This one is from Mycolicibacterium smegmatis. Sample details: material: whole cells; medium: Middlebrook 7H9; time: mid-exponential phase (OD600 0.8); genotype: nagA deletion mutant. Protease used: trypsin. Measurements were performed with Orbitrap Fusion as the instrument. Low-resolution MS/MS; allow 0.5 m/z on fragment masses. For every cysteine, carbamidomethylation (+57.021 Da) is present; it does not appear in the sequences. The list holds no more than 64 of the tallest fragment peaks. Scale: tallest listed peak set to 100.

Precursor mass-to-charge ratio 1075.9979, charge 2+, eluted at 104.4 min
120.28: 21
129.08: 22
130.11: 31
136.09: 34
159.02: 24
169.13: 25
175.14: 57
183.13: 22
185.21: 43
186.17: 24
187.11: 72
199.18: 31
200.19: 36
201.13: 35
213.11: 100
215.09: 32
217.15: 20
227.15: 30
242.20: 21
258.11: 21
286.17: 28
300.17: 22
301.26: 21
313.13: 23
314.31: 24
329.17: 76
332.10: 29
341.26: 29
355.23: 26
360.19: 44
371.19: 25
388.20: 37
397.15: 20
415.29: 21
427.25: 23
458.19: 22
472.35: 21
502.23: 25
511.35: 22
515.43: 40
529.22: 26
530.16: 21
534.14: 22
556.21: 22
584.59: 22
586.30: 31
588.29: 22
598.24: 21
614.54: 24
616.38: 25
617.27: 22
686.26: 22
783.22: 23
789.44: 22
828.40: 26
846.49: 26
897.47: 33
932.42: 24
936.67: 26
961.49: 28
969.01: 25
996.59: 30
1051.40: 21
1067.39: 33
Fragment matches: 175.14 y1+, 329.17 y3+, 458.19 y4+, 515.43 y5+, 586.30 y6+, 846.49 y8+, 961.49 y9+, 789.44 y14++, 969.01 y17++, 215.09 b2+, 427.25 b4+, 828.40 y8-H2O+, 556.21 b5-H2O+, 187.11 a2+, 1067.39 precursor-H2O++, 159.02 immonium W
Hits:
- TLPDFPSM[Oxidation]WVDM[Oxidation]LAGEPGR (near certain, 99%)
Modified residues: oxidation on M8 and oxidation on M12
Elemental formula: C95H143N23O30S2
Monoisotopic mass: 2149.9813 Da
Error: -0.0 ppm
Matched intensity: 30%
Bonds covered: 10 of 18
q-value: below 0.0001
Source protein: 3-phosphoshikimate 1-carboxyvinyltransferase (aroA, I7FZ07)
Protein's organism: Mycolicibacterium smegmatis
Neutral mass: 2149.981 Da